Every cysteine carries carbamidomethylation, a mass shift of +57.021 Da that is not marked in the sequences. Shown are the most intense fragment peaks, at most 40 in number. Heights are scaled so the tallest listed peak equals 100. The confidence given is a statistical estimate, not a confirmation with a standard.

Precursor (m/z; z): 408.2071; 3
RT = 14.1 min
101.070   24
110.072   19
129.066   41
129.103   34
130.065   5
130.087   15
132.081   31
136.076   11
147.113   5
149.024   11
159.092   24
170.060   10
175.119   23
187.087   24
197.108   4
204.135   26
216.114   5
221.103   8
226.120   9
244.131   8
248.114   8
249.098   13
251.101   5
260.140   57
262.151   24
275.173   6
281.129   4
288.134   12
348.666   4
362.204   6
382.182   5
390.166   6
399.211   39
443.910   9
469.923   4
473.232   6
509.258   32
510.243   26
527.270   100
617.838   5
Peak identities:
129.103	y1-18
510.243	b9^2
204.135	y2
101.070	immonium Q
130.087	y1-17
136.076	immonium Y
226.120	b2-18
244.131	b2
473.232	y5-17
275.173	y3
390.166	b3-17
362.204	y4
147.113	y1
Likeliest peptide: KDYPQTQSAGK
How sure: 0.99
Modified residues: none; Formula: C52H83N15O19; Mass error: +0.4 ppm; Explained intensity: 26%; Bond coverage: 5 of 10; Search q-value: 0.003; Measured neutral mass: 1221.599 Da; Order not fixed by the main ion series: K1-D2, Y3-Q7

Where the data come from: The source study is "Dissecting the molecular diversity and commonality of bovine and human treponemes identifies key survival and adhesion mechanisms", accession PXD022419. Experimental condition: material: cell pellet. Protein cleavage by trypsin. Instrument | Q Exactive.